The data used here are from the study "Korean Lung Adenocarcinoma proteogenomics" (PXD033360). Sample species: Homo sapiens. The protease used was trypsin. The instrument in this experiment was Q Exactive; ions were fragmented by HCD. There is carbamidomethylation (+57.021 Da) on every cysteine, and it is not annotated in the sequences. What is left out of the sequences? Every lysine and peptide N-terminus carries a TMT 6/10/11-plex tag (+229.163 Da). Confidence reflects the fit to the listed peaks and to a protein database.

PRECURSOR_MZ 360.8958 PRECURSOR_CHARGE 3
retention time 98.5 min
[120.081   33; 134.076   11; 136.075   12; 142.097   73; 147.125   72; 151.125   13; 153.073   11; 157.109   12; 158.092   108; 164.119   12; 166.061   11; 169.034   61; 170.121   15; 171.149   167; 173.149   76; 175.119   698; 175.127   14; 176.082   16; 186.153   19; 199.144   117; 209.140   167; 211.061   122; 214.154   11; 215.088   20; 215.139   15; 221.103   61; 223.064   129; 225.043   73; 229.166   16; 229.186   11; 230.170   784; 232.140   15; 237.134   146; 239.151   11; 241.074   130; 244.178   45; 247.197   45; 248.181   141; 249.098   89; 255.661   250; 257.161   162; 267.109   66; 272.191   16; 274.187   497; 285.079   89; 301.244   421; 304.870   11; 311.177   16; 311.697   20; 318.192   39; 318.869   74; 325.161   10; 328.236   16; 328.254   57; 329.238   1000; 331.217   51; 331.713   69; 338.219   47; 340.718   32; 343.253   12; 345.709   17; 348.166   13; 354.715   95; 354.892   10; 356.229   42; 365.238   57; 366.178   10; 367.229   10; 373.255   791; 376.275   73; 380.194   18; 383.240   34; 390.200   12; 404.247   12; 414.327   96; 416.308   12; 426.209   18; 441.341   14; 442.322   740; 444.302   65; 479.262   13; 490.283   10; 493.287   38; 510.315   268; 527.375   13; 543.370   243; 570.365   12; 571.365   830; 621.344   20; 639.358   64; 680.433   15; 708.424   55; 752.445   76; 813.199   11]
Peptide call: VLEHVVR
Chance of being right: 0.99
Modifications: only the fixed ones | Calculated monoisotopic mass: 1079.6654 Da | Cleavages seen: 6 of 6
Annotated peaks: 157.109 [y1-H2O] | 158.092 [y1-NH3] | 171.149 [int. VV-CO] | 175.119 [y1] | 199.144 [int. VV] | 209.140 [int. HV-CO] | 230.170 [tag ion] | 237.134 [int. HV] | 249.098 [int. EH-H2O] | 255.661 [y4^2] | 257.161 [y2-NH3] | 267.109 [int. EH] | 274.187 [y2] | 301.244 [a1] | 311.177 [y5-H2O^2] | 329.238 [b1] | 345.709 [b4-H2O^2] | 348.166 [int. EHV-H2O] | 354.715 [b4^2] | 354.892 [parent-H2O^3] | 356.229 [y3-NH3] | 366.178 [int. EHV] | 373.255 [y3] | 380.194 [int. LEH] | 404.247 [b5^2] | 414.327 [a2] | 442.322 [b2] | 479.262 [int. LEHV] | 493.287 [y4-NH3] | 510.315 [y4] | 543.370 [a3] | 571.365 [b3] | 621.344 [y5-H2O] | 639.358 [y5] | 680.433 [a4] | 708.424 [b4] | 752.445 [y6]